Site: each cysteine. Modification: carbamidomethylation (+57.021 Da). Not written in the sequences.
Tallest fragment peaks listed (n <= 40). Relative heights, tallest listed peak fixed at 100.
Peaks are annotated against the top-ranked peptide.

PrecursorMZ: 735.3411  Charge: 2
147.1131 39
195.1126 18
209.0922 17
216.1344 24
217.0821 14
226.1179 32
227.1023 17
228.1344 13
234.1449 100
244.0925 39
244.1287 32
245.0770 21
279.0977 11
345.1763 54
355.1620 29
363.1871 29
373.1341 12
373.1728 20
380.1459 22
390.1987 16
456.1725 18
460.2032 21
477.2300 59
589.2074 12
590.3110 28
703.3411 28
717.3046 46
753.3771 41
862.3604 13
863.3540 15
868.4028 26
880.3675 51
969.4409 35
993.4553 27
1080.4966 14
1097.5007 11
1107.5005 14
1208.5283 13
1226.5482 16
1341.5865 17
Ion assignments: y1 +K (147.1131), y2 +S (234.1449), y3 +E (363.1871), y4 +N (477.2300), y5 +L (590.3110), y6 +Y (753.3771), y7 +D (868.4028), y8 +T (969.4409), y9 +Q (1097.5007), y10 +E (1226.5482), y11 +D (1341.5865), b2 +KD (244.1287), b3 +E (373.1728), b6 +QTD (717.3046), b7 +Y (880.3675), b8 +L (993.4553), b9 +N (1107.5005), y4-17 (460.2032), y9-17 (1080.4966), y10-18 (1208.5283), b2-18 (226.1179), b2-17 (227.1023), b3-18 (355.1620), b7-18 (862.3604), b7-17 (863.3540), a2 (216.1344), a3 (345.1763), internal-TD (217.0821), internal-LN (228.1344), internal-NE (244.0925), internal-DE (245.0770), internal-DY (279.0977), internal-DEQ (373.1341), internal-TDY (380.1459)
Call: KDEQTDYLNESK [99%]
Modifications: none | Molecular formula: C61H96N16O26 | Intensity explained: 90% | Bond coverage: 11 of 11 | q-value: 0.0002 | From protein: Heat shock protein 90 (MMYC01_207924, A0A175VT02) | Protein's organism: Madurella mycetomatis | Peptide ends: one end was not made by the enzyme | Order not shown by the fragments: none

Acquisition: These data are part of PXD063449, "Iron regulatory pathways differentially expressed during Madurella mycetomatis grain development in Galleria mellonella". The material is from Madurella mycetomatis. Conditions of this sample: strain: MM55; material: mycelia; treatment: iron limitation; time: 7 days; medium: iron-deplete yeast nitrogen base with glucose and glutamine, pH 6.5; extract: SDS lysate, FASP tryptic digest. Peptides were generated by digestion with trypsin. The peptide ions were fragmented by HCD; the mass spectrometer was Q Exactive.